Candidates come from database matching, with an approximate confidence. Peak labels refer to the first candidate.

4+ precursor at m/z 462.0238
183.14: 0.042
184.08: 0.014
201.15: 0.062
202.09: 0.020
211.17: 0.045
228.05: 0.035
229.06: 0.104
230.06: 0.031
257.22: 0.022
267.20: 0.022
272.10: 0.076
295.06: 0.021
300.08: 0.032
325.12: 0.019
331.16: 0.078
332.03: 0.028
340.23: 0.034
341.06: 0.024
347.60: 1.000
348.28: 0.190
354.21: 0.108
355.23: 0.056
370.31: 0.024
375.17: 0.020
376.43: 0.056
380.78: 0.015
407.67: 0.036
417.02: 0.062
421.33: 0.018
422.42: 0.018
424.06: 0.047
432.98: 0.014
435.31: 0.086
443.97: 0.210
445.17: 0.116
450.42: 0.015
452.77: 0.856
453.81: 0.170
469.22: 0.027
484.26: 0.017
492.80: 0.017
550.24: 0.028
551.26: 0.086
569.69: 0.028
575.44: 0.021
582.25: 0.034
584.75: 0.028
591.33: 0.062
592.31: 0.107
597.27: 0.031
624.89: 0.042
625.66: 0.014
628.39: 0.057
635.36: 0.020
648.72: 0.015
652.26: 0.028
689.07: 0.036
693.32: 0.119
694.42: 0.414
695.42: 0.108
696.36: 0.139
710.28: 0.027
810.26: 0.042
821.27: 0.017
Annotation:
y2	257.22
y3	370.31
b9-H2O^2 or b9-NH3^2	452.77
y4	469.22
y5	597.27
b12^2	624.89
b13^2	689.07
y6 or b7	696.36
Match: SGGRLKPKPIDVQVITH
Certainty: high, 99%
PTMs: none
Elemental formula: C82H141N25O23
Monoisotopic mass: 1844.0632 Da
Mass error: +1.6 ppm
Backbone bonds with an ion: 4 of 16
Source protein: Actin-related protein 3 (ACTR3, P61158)
Position in protein: 354-370
Organism: Homo sapiens
Observed mass: 1844.066 Da
Peptide ends: one end was not made by the enzyme
Stretches of unproven order: S1-V12, T16-H17

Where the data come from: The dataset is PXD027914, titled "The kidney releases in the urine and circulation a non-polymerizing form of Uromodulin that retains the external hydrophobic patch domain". Organism(s): Homo sapiens. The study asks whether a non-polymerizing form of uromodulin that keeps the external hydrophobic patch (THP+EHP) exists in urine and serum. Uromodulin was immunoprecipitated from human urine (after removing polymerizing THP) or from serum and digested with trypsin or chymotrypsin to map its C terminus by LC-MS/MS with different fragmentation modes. Recorded for this sample: method: Orbitrap Fusion Lumos, chymotrypsin digest, CID. Proteins were subjected to digestion with chymotrypsin. Frag. method: CID. Fragment masses are of low resolution, good to about 0.5 m/z.